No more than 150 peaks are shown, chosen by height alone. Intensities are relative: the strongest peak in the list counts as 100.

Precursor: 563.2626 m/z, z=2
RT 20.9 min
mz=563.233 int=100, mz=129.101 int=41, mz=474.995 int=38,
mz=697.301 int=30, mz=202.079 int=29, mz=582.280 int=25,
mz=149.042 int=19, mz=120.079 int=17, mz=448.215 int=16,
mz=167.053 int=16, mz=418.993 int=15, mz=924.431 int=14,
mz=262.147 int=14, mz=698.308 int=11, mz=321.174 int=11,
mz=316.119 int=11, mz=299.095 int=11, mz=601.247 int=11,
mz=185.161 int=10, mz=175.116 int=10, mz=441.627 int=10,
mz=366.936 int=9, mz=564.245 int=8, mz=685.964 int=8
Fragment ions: 321.17 = y3; 582.28 = y6; 697.30 = y7; 924.43 = y9; 202.08 = b2; 316.12 = b3; 601.25 = b6; 129.10 = y1-H2O; 299.10 = b3-NH3; 120.08 = imm(F); 698.31 = y7 isotope
Leading candidate: SNNLDGGFSSK
Confidence in the match: very high, 99%
PTMs: none; Bond coverage: 6 of 10; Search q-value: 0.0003; Species: Arabidopsis thaliana; Precursor neutral mass: 1124.511 Da

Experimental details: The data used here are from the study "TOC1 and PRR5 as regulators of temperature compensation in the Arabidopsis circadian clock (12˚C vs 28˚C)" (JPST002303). The material is from Arabidopsis thaliana. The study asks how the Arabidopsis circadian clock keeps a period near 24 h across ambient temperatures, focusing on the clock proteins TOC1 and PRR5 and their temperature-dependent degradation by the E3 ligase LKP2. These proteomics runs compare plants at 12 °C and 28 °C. Proteolysis was carried out with trypsin. The mass spectrometer used was Orbitrap Exploris 480, with HCD as the fragmentation method.